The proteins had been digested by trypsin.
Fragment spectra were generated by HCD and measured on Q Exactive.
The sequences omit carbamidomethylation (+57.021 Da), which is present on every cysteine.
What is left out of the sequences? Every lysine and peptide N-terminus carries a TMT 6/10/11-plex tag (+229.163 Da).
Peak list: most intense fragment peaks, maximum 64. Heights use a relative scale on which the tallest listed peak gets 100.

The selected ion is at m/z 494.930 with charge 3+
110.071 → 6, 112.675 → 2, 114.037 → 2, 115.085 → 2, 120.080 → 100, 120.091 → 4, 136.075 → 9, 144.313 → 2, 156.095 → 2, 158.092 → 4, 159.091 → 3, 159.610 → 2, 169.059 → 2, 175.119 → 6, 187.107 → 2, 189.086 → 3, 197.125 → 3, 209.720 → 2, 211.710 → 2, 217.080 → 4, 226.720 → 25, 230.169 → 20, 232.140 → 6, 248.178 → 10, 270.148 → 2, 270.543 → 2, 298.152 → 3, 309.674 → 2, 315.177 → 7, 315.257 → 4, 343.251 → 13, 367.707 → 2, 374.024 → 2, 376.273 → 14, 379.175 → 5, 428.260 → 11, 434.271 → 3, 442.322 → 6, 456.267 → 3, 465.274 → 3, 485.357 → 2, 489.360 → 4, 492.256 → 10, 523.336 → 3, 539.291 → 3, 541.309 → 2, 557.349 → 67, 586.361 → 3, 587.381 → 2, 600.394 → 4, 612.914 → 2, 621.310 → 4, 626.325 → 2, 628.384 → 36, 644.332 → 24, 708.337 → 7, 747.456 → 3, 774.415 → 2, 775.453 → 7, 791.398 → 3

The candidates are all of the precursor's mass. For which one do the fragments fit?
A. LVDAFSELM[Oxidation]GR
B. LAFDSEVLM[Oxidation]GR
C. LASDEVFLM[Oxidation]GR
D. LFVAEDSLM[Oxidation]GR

A.

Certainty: 0.99
Annotated peaks:
120.080 → Imm-F
158.092 → y1-NH3
175.119 → y1
189.086 → internal SE-CO
217.080 → internal SE
230.169 → intact tag
232.140 → y2
315.177 → y3-CH4SO
315.257 → a1
343.251 → b1
379.175 → y3
428.260 → y4-CH4SO
442.322 → b2
492.256 → y4
557.349 → b3
600.394 → a4
628.384 → b4
644.332 → y6-CH4SO
708.337 → y6
747.456 → a5
775.453 → b5
791.398 → y7-CH4SO